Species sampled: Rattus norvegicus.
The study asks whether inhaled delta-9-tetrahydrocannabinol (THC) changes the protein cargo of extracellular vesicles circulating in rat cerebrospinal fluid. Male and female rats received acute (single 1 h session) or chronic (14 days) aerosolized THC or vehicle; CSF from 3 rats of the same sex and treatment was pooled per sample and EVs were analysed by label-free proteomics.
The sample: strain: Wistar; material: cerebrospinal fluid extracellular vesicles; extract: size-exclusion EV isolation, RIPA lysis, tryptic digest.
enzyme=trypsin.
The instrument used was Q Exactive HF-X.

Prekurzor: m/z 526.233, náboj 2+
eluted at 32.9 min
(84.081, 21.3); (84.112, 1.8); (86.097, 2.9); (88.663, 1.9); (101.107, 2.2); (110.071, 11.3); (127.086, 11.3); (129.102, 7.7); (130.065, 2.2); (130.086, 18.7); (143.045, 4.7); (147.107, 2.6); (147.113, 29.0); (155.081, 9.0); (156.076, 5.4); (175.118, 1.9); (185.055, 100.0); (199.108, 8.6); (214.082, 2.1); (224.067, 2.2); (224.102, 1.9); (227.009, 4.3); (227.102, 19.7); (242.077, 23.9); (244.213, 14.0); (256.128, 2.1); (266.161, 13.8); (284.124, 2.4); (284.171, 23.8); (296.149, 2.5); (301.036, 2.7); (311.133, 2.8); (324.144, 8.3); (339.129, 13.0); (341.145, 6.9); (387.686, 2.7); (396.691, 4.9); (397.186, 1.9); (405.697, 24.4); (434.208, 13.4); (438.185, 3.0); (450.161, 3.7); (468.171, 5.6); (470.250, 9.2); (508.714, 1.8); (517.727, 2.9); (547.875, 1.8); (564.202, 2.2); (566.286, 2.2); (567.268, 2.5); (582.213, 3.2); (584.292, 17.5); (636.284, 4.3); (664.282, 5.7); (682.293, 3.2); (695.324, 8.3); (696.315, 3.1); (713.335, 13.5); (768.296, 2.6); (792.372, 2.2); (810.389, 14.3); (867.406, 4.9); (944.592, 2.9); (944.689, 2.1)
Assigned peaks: b2 185.055; y1 147.113; y6++ 405.697; b3 242.077; y2 284.171; imm. K-NH3 84.081; internal PE 227.102; y1-NH3 130.086; y4 584.292; y6 810.389; y2-H2O 266.161; y5 713.335; y7++ 434.208; b4 339.129; internal GP-CO 127.086; imm. H 110.071; y3 470.250; internal GP 155.081; internal PE-CO 199.108; y5-H2O 695.324; internal WH 324.144; y1-H2O 129.102; internal PEN 341.145; internal PENWH 664.282; b5 468.171; y6-H2O++ 396.691; y7 867.406; b5-H2O 450.161; b6 582.213; y5-NH3 696.315; internal NWH 438.185; a4 311.133; b7 768.296; y4-NH3 567.268; internal WH-CO 296.149; internal GPE 284.124; imm. K 101.107; b3-H2O 224.067; y4-H2O 566.286; y6-H2O 792.372; b6-H2O 564.202; a3 214.082; y6-NH3++ 397.186
Proposed peptides:
#1 SN(-nh3)GPENWHK, 0.75
Observed mass: 1050.451 Da